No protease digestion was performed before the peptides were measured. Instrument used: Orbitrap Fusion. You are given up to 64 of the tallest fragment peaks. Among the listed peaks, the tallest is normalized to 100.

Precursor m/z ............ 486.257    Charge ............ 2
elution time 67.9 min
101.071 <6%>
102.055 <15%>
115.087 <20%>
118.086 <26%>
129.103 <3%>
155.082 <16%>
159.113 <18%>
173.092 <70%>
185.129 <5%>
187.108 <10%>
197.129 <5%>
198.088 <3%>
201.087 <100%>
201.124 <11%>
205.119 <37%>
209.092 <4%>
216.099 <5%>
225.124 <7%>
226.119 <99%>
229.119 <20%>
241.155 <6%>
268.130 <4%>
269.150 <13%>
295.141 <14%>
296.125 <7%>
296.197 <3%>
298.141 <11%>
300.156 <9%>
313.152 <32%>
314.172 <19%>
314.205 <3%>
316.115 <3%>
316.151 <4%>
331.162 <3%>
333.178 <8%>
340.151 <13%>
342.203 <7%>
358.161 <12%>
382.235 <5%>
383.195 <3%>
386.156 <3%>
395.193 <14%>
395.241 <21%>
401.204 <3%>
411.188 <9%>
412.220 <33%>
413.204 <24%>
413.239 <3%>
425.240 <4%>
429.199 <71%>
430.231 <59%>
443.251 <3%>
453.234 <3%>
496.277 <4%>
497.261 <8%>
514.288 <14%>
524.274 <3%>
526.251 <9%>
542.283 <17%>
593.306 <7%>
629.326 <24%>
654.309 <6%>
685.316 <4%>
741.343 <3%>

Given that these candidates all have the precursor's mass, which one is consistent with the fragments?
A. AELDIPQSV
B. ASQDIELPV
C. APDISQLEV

The answer is A. Matched b and y ions: 8 for A, 1 for B and 1 for C.

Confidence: 0.99
Assignments:
118.086 y1
205.119 y2
333.178 y3
430.231 y4
201.087 b2
314.172 b3
429.199 b4
542.283 b5
187.108 y2-H2O
316.151 y3-NH3
412.220 y4-H2O
413.204 y4-NH3
411.188 b4-H2O
524.274 b5-H2O
173.092 a2
401.204 a4
514.288 a5
198.088 QS-H2O internal
201.124 LD-CO internal
216.099 QS internal
226.119 PQ internal
229.119 LD internal
295.141 PQS-H2O internal
313.152 PQS internal
340.151 ELD-H2O internal
342.203 LDI internal
358.161 ELD internal
101.071 imm Q
102.055 imm E